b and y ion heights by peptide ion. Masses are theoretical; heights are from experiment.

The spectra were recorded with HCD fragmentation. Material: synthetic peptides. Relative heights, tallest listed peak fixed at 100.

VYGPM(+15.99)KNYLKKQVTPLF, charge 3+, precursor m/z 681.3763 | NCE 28
166.086	96	y1
263.139	53	b2
279.170	21	y2
320.160	15	b3
376.223	99	y3
477.271	16	y4
485.229	7	b8++
541.771	3	b9++
564.249	3	b5
669.866	5	b11++
692.344	4	b6
704.398	3	y6
733.895	12	b12++
783.429	18	b13++
806.387	7	b7
832.493	8	y7
833.953	100	b14++
861.984	11	y14++
882.479	10	b15++
890.495	73	y15++
939.021	44	b16++
960.588	7	y8
969.450	10	b8
972.027	11	y16++
1082.534	7	b9

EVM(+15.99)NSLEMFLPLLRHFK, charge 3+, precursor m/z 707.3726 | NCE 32
147.113	9	y1
229.118	27	b2
294.181	8	y2
376.154	6	b3
431.240	5	y3
455.785	39	y7++
512.327	13	y8++
585.861	10	y9++
587.341	8	y4
651.381	25	y10++
700.425	7	y5
715.902	45	y11++
772.445	33	y12++
813.509	3	y6
815.961	30	y13++
819.355	2	b7
872.982	54	y14++
910.562	100	y7
946.500	26	y15++
1023.646	15	y8
1170.715	8	y9
1301.755	6	y10
1430.798	5	y11

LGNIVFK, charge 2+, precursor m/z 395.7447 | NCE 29
147.113	22	y1
171.113	13	b2
285.156	22	b3
294.181	26	y2
339.203	2	y6++
393.250	17	y3
398.240	3	b4
497.308	1	b5
506.334	8	y4
620.377	23	y5
677.398	100	y6

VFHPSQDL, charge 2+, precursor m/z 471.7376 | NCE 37
132.102	43	y1
247.129	14	y2
384.203	100	b3
481.256	2	b4
559.272	4	y5
568.288	6	b5
696.346	3	b6
811.373	6	b7

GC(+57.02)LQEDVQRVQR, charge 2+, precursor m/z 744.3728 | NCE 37
175.119	100	y1
218.059	95	b2
303.178	14	y2
331.143	24	b3
393.241	88	y6++
402.246	18	y3
450.754	24	y7++
459.202	5	b4
515.275	4	y8++
543.753	1	b9++
558.347	3	y4
579.305	5	y9++
588.245	2	b5
635.847	12	y10++
686.406	3	y5
703.272	4	b6
715.862	6	y11++
785.474	10	y6
802.340	2	b7
900.501	3	y7
1029.544	4	y8
1086.500	7	b9
1157.602	10	y9
1185.568	5	b10
1270.686	2	y10
1313.627	11	b11

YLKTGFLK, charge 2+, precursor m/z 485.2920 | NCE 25
147.113	22	y1
260.197	5	y2
277.155	22	b2
347.218	17	y6++
403.760	12	y7++
405.250	4	b3
464.287	6	y4
506.297	3	b4
565.334	34	y5
693.429	100	y6
710.387	6	b6
806.513	20	y7
823.471	14	b7

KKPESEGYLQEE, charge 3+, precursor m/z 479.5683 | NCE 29
129.102	19	b2++
148.060	100	y1
242.150	11	b4++
257.197	10	b2
277.103	16	y2
378.698	3	b7++
405.162	2	y3
460.230	41	b8++
483.293	4	b4
516.772	44	b9++
570.325	3	b5
580.801	30	b10++
645.322	12	b11++
699.367	3	b6
756.389	4	b7
919.452	18	b8
1032.536	10	b9
1160.595	1	b10

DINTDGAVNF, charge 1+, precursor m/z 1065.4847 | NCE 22
229.118	1	b2
280.129	8	y2
343.161	11	b3
379.198	5	y3
444.209	16	b4
450.235	2	y4
507.256	9	y5
559.236	15	b5
616.257	9	b6
622.283	9	y6
687.294	89	b7
723.331	10	y7
786.363	100	b8
837.374	13	y8
900.406	18	b9